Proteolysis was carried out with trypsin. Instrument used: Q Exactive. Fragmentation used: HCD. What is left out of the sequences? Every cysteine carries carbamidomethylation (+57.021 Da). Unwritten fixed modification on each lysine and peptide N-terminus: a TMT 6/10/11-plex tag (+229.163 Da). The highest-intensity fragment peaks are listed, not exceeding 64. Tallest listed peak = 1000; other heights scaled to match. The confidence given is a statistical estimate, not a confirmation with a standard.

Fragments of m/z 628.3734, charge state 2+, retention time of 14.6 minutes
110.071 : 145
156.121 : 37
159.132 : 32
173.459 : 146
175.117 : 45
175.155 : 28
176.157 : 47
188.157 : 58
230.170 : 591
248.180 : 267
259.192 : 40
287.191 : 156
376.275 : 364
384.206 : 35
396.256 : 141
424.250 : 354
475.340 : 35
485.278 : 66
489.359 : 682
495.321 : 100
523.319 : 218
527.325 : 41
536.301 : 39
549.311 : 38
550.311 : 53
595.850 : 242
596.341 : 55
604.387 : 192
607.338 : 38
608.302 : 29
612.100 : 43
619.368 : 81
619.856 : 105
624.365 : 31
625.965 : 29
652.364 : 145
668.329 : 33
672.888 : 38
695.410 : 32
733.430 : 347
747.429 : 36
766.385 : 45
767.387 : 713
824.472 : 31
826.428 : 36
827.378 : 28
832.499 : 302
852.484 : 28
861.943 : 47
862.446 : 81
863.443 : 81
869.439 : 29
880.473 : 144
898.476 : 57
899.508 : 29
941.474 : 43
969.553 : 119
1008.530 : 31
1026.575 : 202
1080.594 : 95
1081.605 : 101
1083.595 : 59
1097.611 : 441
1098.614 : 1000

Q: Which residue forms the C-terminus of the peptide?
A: Lysine, written K.

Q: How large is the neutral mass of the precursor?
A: First m/z − 1.00728, then × 2: 1254.732 Da.

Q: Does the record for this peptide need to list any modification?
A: No, none to report.

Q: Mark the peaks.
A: 376.28 = y1 +K, 489.36 = y2 +I, 604.39 = y3 +D, 733.43 = y4 +E, 832.50 = y5 +V, 969.55 = y6 +H, 485.28 = y6++, 287.19 = b1 +G, 424.25 = b2 +H, 523.32 = b3 +V, 652.36 = b4 +E, 767.39 = b5 +D, 880.47 = b6 +I, 259.19 = a1, 396.26 = a2, 495.32 = a3, 624.37 = a4, 619.37 = precursor-H2O++, 619.86 = precursor-NH3++, 110.07 = immonium H, 230.17 = cleaved tag

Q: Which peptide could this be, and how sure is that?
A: GHVEDIK - 0.99

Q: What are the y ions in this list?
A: y1, y2, y3, y4, y5 and y6.

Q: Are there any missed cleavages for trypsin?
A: None were missed.

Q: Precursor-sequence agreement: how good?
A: The calculated m/z comes out at 628.3742, for an error of -1.2 ppm.